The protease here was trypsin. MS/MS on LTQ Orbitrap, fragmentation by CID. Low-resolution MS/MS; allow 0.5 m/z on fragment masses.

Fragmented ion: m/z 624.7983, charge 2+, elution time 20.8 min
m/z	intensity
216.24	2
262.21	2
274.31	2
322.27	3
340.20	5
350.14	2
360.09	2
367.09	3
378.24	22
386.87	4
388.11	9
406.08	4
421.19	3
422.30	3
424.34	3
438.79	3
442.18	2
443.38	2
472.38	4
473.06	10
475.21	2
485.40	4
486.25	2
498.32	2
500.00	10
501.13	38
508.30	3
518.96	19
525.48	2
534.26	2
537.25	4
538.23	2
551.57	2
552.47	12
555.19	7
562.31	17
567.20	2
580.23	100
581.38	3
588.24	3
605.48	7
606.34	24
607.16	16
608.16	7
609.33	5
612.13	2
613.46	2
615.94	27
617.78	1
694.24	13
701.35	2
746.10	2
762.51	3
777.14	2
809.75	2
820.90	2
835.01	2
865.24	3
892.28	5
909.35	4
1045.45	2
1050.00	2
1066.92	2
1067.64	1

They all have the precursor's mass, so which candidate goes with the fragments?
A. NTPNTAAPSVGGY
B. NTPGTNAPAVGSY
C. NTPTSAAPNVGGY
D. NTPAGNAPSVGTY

Option D.

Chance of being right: 0.99
Labelled peaks: 340.20 y3, 367.09 b4-NH3, 421.19 y4-H2O, 537.25 b6-H2O, 555.19 b6, 615.94 precursor-H2O 2+, 694.24 y7, 865.24 y9, 892.28 b10-NH3, 909.35 b10